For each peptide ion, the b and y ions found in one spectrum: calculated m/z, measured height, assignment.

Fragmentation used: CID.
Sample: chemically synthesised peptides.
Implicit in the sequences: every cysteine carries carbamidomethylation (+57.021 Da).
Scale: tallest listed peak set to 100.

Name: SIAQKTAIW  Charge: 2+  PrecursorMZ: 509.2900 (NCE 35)
201.123	25	b2
205.097	47	y1
272.160	7	b3
318.181	13	y2
350.703	1	b7²⁺
373.713	1	y6²⁺
389.218	2	y3
400.219	8	b4
407.245	4	b8²⁺
409.232	33	y7²⁺
465.774	1	y8²⁺
490.266	5	y4
528.314	3	b5
618.361	13	y5
629.362	3	b6
700.399	13	b7
746.420	13	y6
813.483	100	b8
817.457	84	y7

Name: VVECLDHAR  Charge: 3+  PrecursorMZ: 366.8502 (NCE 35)
175.119	1	y1
192.111	1	y3²⁺
199.144	17	b2
246.156	1	y2
249.625	1	y4²⁺
306.167	1	y5²⁺
328.187	1	b3
383.215	1	y3
386.182	4	y6²⁺
450.703	100	y7²⁺
462.716	1	b8²⁺
488.217	1	b4
498.242	1	y4
500.237	27	y8²⁺
601.301	1	b5
611.326	1	y5
716.328	1	b6
771.357	1	y6
900.399	1	y7

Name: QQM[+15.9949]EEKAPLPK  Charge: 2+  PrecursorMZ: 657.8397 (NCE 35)
244.166	94	y2
257.124	11	b2
263.173	1	y5²⁺
327.221	6	y6²⁺
357.250	10	y3
404.160	3	b3
431.192	8	b7²⁺
454.302	86	y4
456.263	8	y8²⁺
525.340	77	y5
529.781	36	y9²⁺
533.202	9	b4
536.261	25	b9²⁺
584.787	46	b10²⁺
593.810	45	y10²⁺
653.434	7	y6
662.245	6	b5
782.477	33	y7
790.340	12	b6
861.377	24	b7
911.520	30	y8
958.430	4	b8
1058.555	28	y9
1071.514	100	b9
1168.567	24	b10
1186.614	7	y10

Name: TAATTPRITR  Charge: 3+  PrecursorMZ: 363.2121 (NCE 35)
173.092	11	b2
175.119	2	y1
195.129	1	y3²⁺
244.129	1	b3
273.180	1	y4²⁺
276.167	1	y2
345.177	34	b4
372.230	2	y6²⁺
389.251	1	y3
422.754	9	y7²⁺
446.225	1	b5
457.259	1	b9²⁺
458.272	100	y8²⁺
493.791	9	y9²⁺
545.352	1	y4
642.405	1	y5

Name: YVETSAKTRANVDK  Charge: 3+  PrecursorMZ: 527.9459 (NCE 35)
238.129	1	y4²⁺
262.140	1	y2
263.139	11	b2
273.648	1	y5²⁺
361.208	1	y3
390.200	1	b7²⁺
392.182	2	b3
402.222	1	y7²⁺
440.724	4	b8²⁺
466.270	2	y8²⁺
475.251	1	y4
493.229	3	b4
501.788	7	y9²⁺
518.775	4	b9²⁺
545.304	8	y10²⁺
546.288	1	y5
580.261	1	b5
595.828	34	y11²⁺
611.315	1	b11²⁺
651.298	24	b6
660.349	100	y12²⁺
660.849	82	b12²⁺
702.389	1	y6
709.884	16	y13²⁺
718.362	18	b13²⁺
779.393	1	b7
803.437	1	y7
931.532	1	y8
1002.569	1	y9
1089.601	1	y10
1190.649	1	y11

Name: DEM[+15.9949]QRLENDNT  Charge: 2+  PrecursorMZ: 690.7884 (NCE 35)
234.108	5	y2
245.077	1	b2
349.135	5	y3
392.112	6	b3
395.182	1	b6²⁺
431.207	1	y7²⁺
459.703	1	b7²⁺
463.178	26	y4
495.236	1	y8²⁺
516.724	5	b8²⁺
520.171	5	b4
568.754	14	y9²⁺
574.238	19	b9²⁺
592.221	15	y5
631.259	91	b10²⁺
633.275	7	y10²⁺
676.272	30	b5
705.305	14	y6
789.356	46	b6
861.406	10	y7
918.399	100	b7
989.465	8	y8
1032.442	35	b8
1136.500	2	y9
1147.468	31	b9
1261.511	1	b10

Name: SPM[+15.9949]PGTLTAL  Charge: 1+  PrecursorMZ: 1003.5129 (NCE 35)
304.187	1	y3
332.127	1	b3
417.271	1	y4
429.180	1	b4
486.202	2	b5
518.318	1	y5
575.340	1	y6
587.249	5	b6
672.393	100	y7
700.333	21	b7
801.381	23	b8
819.428	27	y8
872.418	33	b9
916.481	2	y9

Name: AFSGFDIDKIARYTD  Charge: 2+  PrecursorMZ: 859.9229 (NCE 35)
306.145	2	b3
363.166	2	b4
398.156	1	y3
491.237	2	b9²⁺
491.254	2	y8²⁺
510.235	6	b5
547.779	6	b10²⁺
547.796	6	y9²⁺
554.257	20	y4
583.298	1	b11²⁺
605.309	7	y10²⁺
625.262	58	b6
625.294	58	y5
661.349	25	b12²⁺
678.843	7	y11²⁺
707.354	25	y12²⁺
738.346	46	b7
738.378	46	y6
742.880	17	b13²⁺
750.870	100	y13²⁺
793.404	29	b14²⁺
824.404	17	y14²⁺
853.373	1	b8
866.473	40	y7
981.468	51	b9
981.500	51	y8
1094.552	60	b10
1094.584	60	y9
1165.589	10	b11
1209.611	27	y10
1321.690	4	b12
1356.679	5	y11
1413.701	8	y12
1484.753	1	b13
1500.733	9	y13
1647.801	1	y14

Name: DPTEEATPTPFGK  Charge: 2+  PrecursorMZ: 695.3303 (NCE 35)
204.134	3	y2
213.087	2	b2
314.135	6	b3
351.203	1	y3
374.205	1	y7²⁺
443.177	15	b4
448.255	41	y4
474.245	1	y9²⁺
538.767	1	y10²⁺
549.303	3	y5
572.220	33	b5
589.290	14	y11²⁺
637.817	10	y12²⁺
643.257	53	b6
646.356	100	y6
744.305	65	b7
747.404	69	y7
818.441	47	y8
841.357	1	b8
942.405	22	b9
947.483	61	y9
1039.458	1	b10
1076.526	19	y10
1177.573	8	y11
1186.526	8	b11
1243.548	3	b12
1274.626	1	y12

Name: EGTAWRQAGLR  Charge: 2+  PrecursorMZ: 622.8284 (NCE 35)
175.119	1	y1
187.071	1	b2
288.119	3	b3
288.203	3	y2
345.224	6	y3
350.714	1	y6²⁺
351.172	1	b6²⁺
359.156	1	b4
415.201	1	b7²⁺
416.262	8	y4
443.754	2	y7²⁺
479.230	3	b9²⁺
479.272	3	y8²⁺
529.796	3	y9²⁺
535.773	1	b10²⁺
544.320	17	y5
545.235	5	b5
558.307	100	y10²⁺
700.421	1	y6
701.337	5	b6
829.395	4	b7
886.501	2	y7
900.432	5	b8
957.454	4	b9
957.538	4	y8
1058.585	1	y9
1070.538	17	b10
1115.607	1	y10

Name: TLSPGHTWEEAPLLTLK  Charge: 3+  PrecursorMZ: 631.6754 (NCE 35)
181.126	1	y3²⁺
215.139	10	b2
260.197	1	y2
294.210	1	y5²⁺
297.156	1	b6²⁺
302.171	4	b3
342.736	5	y6²⁺
347.680	1	b7²⁺
361.245	1	y3
378.255	1	y7²⁺
399.224	1	b4
440.719	1	b8²⁺
442.776	1	y8²⁺
456.245	1	b5
474.329	1	y4
505.241	3	b9²⁺
507.298	1	y9²⁺
569.762	2	b10²⁺
587.413	3	y5
593.304	1	b6
600.337	3	y10²⁺
605.280	9	b11²⁺
650.861	1	y11²⁺
653.807	1	b12²⁺
684.465	23	y6
694.352	1	b7
710.349	1	b13²⁺
719.390	2	y12²⁺
747.901	2	y13²⁺
755.503	4	y7
766.891	1	b14²⁺
839.944	100	y15²⁺
873.957	1	b16²⁺
880.431	1	b8
884.545	4	y8
896.486	1	y16²⁺
1009.474	1	b9
1013.588	2	y9
1138.516	1	b10
1199.667	1	y10
1209.553	1	b11
1300.715	1	y11
1306.606	1	b12
1419.690	1	b13
1532.774	1	b14

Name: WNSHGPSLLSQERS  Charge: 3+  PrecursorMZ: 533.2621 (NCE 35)
196.100	1	y3²⁺
260.130	2	y4²⁺
262.151	2	y2
263.114	1	b4²⁺
301.130	3	b2
303.646	14	y5²⁺
340.151	1	b6²⁺
360.188	14	y6²⁺
383.667	1	b7²⁺
388.162	1	b3
391.194	18	y3
416.730	2	y7²⁺
440.209	11	b8²⁺
460.246	1	y8²⁺
496.751	26	b9²⁺
508.772	2	y9²⁺
519.252	29	y4
525.220	9	b4
537.283	1	y10²⁺
540.267	1	b10²⁺
582.242	1	b5
604.296	5	b11²⁺
605.812	2	y11²⁺
606.284	100	y5
649.328	6	y12²⁺
668.818	2	b12²⁺
679.295	1	b6
706.350	9	y13²⁺
719.368	21	y6
746.868	5	b13²⁺
766.327	2	b7
832.452	1	y7
879.411	13	b8
919.484	1	y8
992.495	5	b9
1016.537	1	y9
1073.559	1	y10
1079.527	1	b10

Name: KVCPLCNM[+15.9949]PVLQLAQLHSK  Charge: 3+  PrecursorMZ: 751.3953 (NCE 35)
228.171	2	b2
234.145	6	y2
243.131	3	b4²⁺
342.195	5	y6²⁺
371.204	27	y3
388.201	29	b3
436.710	5	b7²⁺
462.767	7	y8²⁺
484.288	21	y4
485.254	11	b4
510.227	37	b8²⁺
519.309	17	y9²⁺
558.754	13	b9²⁺
598.338	19	b5
608.288	39	b10²⁺
612.346	28	y5
617.369	44	y11²⁺
664.830	30	b11²⁺
683.383	100	y6
690.887	16	y12²⁺
728.859	32	b12²⁺
758.369	9	b6
785.401	45	b13²⁺
796.468	73	y7
820.920	17	b14²⁺
827.924	15	y14²⁺
872.412	20	b7
884.466	17	y15²⁺
884.949	17	b15²⁺
924.526	91	y8
932.992	61	y16²⁺
941.491	33	b16²⁺
1010.020	57	b17²⁺
1013.008	49	y17²⁺
1019.447	72	b8
1037.610	100	y9
1053.536	27	b18²⁺
1062.542	36	y18²⁺
1116.500	3	b9
1136.679	8	y10
1215.568	23	b10
1233.731	42	y11
1328.652	14	b11
1380.767	1	y12
1456.711	2	b12
1494.810	1	y13
1569.795	1	b13
1767.924	1	y15
1768.891	1	b15